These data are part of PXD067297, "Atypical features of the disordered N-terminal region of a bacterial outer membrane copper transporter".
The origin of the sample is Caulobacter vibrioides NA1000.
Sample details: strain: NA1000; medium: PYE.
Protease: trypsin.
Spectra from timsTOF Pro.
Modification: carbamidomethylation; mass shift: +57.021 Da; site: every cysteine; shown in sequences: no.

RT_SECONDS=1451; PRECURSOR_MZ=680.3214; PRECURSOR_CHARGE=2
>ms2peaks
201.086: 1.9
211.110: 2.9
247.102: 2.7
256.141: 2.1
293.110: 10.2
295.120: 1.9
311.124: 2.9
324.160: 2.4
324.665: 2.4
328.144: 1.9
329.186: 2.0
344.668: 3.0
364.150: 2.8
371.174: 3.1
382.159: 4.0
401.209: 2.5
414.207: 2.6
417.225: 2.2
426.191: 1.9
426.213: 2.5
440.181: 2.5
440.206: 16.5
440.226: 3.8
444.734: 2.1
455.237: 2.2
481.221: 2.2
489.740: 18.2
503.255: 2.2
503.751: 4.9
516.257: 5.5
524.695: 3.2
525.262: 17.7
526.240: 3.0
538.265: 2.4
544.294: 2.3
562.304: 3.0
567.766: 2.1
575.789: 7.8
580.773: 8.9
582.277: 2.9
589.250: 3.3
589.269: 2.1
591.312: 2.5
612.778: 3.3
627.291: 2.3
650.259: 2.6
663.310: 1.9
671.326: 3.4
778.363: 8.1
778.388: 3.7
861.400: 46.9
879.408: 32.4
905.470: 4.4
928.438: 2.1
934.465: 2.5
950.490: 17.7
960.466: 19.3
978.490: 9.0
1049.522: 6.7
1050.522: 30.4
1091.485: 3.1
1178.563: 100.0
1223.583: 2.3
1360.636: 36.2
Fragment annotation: 201.09 internal AE | 293.11 y_2-18 | 311.12 y_2 | 324.16 b_6(2+) | 364.15 y_3-18 | 382.16 y_3 | 440.21 b_8(2+) | 481.22 y_4 | 489.74 b_9(2+) | 516.26 b_10-18(2+) | 525.26 b_10(2+) | 580.77 b_11-18(2+) | 582.28 y_5 | 671.33 precursor-18(2+) | 778.36 b_7 | 861.40 b_8-18 | 879.41 b_8 | 950.49 a_9 | 960.47 b_9-18 | 978.49 b_9 | 1049.52 b_10 | 1091.49 y_10-18 | 1178.56 b_11
Peptide matches:
#1 HLTTHGMTVAEY 99%
Modifications: none
Molecular formula: C59H90N16O19S
Cleavages seen: 6 of 11
Taxon: Caulobacter vibrioides
Peptide ends: one end was not made by the enzyme